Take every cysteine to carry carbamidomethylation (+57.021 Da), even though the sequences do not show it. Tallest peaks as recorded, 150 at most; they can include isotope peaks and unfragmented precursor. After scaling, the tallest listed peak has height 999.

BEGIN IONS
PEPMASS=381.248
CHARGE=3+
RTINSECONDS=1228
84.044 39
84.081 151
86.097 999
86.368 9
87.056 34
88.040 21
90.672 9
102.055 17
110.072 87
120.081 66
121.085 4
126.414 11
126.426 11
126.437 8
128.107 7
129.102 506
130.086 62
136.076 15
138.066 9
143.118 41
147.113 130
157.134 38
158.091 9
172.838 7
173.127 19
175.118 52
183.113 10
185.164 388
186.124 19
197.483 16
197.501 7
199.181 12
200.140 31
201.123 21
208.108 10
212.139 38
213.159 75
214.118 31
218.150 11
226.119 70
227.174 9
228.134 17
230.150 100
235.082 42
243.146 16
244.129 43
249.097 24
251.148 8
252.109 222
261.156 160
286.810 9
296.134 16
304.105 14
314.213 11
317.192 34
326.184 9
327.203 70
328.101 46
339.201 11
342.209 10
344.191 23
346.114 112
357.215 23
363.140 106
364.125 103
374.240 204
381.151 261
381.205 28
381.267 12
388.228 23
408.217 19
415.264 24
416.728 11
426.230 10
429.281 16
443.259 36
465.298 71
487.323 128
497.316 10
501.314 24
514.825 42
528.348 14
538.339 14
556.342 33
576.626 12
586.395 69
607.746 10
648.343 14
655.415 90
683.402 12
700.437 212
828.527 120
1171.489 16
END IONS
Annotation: 147.113 is y1; 261.156 is y2; 374.240 is y3; 487.323 is y4; 586.395 is y5; 700.437 is y6; 828.527 is y7; 465.298 is y8(2+); 514.825 is y9(2+); 213.159 is b2; 314.213 is b3; 556.342 is b5; 655.415 is b6; 129.102 is y1-H2O; 130.086 is y1-NH3; 243.146 is y2-H2O; 244.129 is y2-NH3; 357.215 is y3-NH3; 683.402 is y6-NH3; 342.209 is y6-NH3(2+); 538.339 is b5-H2O; 185.164 is a2; 528.348 is a5; 173.127 is int VT-CO; 183.113 is int VT-H2O; 186.124 is int NV-CO; 199.181 is int IL-CO; 200.140 is int LN-CO; 201.123 is int VT; 212.139 is int TK-H2O; 214.118 is int NV; 227.174 is int IL; 228.134 is int LN; 230.150 is int TK; 326.184 is int TKN-H2O; 327.203 is int NVI; 344.191 is int TKN; 443.259 is int VTKN; 84.081 is K-NH3 immonium; 86.097 is L/I immonium; 87.056 is N immonium
Ranking:
1. LVTKNVILNK, almost certain, 99%
PTMs: none | Matched intensity: 69% | Cleavages seen: 9 of 9 | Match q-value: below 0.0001 | Protein match: Amine oxidase domain-containing protein (SMACR_02507, A0A8S8ZV60) | Position in protein: 188-197

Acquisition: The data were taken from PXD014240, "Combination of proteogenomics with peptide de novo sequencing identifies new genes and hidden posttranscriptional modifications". The sample material stems from Sordaria macrospora. Digestion protease: trypsin.